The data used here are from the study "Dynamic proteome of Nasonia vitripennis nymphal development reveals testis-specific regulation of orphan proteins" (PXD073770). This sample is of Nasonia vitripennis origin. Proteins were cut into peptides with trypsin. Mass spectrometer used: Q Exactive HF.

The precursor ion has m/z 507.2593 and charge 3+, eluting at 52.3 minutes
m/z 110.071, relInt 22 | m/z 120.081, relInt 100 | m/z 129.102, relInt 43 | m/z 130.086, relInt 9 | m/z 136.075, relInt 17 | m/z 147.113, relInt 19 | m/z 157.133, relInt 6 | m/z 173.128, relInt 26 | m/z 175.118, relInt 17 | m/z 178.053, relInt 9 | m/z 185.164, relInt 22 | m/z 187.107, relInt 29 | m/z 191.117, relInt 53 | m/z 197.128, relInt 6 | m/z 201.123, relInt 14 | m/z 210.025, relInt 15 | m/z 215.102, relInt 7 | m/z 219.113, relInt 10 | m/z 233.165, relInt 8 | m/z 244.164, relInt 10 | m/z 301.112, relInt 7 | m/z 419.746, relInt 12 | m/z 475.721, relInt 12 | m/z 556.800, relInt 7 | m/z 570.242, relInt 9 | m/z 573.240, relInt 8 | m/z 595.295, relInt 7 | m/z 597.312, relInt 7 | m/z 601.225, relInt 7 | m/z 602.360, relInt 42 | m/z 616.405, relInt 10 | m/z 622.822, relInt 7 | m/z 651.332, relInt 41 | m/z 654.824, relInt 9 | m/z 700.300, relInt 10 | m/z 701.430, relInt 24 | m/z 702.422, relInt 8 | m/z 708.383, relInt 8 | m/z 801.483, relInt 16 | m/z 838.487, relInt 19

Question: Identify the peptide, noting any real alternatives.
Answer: {"AFGDQYHVGLTGVR": "near certain"}

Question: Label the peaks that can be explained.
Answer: 120.081 is imm F, 191.117 is a(2), 602.360 is y(6), 651.332 is y(12)++, 701.430 is y(7), 110.071 is imm H, 838.487 is y(8), 175.118 is y(1), 136.075 is imm Y, 419.746 is y(8)++, 219.113 is b(2), 556.800 is y(10)-NH3++, 301.112 is GDQ internal, 622.822 is y(11)++

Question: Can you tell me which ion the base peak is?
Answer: At m/z 120.081 the ion is imm F, which denotes the immonium ion of phenylalanine.

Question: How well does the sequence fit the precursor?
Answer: Compared with the calculated m/z (507.2599), the error amounts to -1.2 ppm.

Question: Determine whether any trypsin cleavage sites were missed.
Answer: There are none.